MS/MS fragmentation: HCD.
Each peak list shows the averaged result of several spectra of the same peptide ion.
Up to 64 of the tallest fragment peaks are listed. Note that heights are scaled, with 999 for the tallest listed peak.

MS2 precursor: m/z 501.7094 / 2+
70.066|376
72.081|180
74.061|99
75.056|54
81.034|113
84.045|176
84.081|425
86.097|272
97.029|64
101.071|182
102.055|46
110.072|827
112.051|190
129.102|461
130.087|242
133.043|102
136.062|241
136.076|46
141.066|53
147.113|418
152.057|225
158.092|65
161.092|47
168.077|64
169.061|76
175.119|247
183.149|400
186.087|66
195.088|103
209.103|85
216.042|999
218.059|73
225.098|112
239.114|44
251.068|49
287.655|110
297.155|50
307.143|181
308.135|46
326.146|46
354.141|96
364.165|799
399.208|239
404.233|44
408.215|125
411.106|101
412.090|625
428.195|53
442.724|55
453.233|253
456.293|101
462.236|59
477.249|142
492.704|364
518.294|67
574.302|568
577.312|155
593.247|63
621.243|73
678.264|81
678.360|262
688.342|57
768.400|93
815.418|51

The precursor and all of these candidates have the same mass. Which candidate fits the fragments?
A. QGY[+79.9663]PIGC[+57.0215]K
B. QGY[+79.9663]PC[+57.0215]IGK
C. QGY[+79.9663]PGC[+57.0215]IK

A.

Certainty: high, 99%
Assignments: 216.042 [imm Y(ph)], 364.165 [y3], 412.090 [b3-NH3], 574.302 [y5], 129.102 [y1-H2O], 84.081 [imm K-NH3], 147.113 [y1], 70.066 [imm P], 492.704 [prec-H2O++], 86.097 [imm L/I], 130.087 [y1-NH3], 101.071 [a1], 307.143 [y2], 84.045 [imm Q-NH3], 477.249 [y4], 287.655 [y5++], 133.043 [imm C(cam)], 411.106 [b3-H2O], 678.264 [b6-H2O], 169.061 [b2-NH3], 621.243 [b5-H2O], 186.087 [b2], 158.092 [a2], 168.077 [b2-H2O], 428.195 [int PIGC[+57.0215]], 136.076 [imm Y]